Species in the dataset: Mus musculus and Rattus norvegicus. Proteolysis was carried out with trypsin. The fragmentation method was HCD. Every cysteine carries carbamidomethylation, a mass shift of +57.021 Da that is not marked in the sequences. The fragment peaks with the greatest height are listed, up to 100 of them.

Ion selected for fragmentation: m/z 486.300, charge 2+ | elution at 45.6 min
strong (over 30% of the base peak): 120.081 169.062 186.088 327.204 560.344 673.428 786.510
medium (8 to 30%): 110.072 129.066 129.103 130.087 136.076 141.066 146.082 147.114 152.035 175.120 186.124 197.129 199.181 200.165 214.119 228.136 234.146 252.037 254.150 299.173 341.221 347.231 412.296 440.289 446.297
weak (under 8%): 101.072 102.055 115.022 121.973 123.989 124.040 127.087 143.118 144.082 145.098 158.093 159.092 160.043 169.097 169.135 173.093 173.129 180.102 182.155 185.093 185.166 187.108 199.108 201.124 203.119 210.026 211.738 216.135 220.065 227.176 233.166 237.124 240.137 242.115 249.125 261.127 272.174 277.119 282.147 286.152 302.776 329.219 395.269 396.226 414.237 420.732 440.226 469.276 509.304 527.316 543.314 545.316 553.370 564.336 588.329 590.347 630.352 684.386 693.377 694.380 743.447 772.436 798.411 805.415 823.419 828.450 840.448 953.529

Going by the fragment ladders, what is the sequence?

Precursor m/z = 486.300, charge = 2+, neutral mass = 970.585 Da.

With water plus a proton (19.018) as the starting point, the y ladder from the C-terminus reads:
y1 147.114: +128.096 = K
y2 234.146: +87.032 = S
y3 347.231: +113.085 = L/I
y4 446.297: +99.066 = V
y5 560.344: +114.047 = N
y6 673.428: +113.084 = L/I
y7 786.510: +113.082 = L/I
From the end of the y ladder to the whole peptide (MH+): 185.08 = possibly A + N, or G + Q

b ladder, read from the N-terminal end, beginning with a proton (1.007):
b2 186.088: +185.081 = possibly A + N, or G + Q
b3 299.173: +113.085 = L/I

The steps fix [185.081 Da]LLNVLSK, where a mass stands for residues that they leave open. Read L as L or I.

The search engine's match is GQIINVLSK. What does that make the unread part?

GQ weighs 185.080, for the gap of 185.081.
The whole peptide comes to 970.581 Da, against 970.585 measured.

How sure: secure, 99%
What each peak is: immonium Q at 101.072 | y1-H2O at 129.103 | y1-NH3 at 130.087 | y1 at 147.114 | a2 at 158.093 | b2-NH3 at 169.062 | int LS-CO at 173.129 | b2 at 186.088 | int NV-CO at 186.124 | int II-CO at 199.181 | int LS at 201.124 | int NV at 214.119 | y2-H2O at 216.135 | int II at 227.176 | int IN at 228.136 | y2 at 234.146 | b3-NH3 at 282.147 | b3 at 299.173 | int INV at 327.204 | y3-H2O at 329.219 | int IIN at 341.221 | y3 at 347.231 | int NVLS at 414.237 | int IINV at 440.289 | y4 at 446.297 | int QIIN at 469.276 | y5-NH3 at 543.314 | y5 at 560.344 | y6 at 673.428 | y7 at 786.510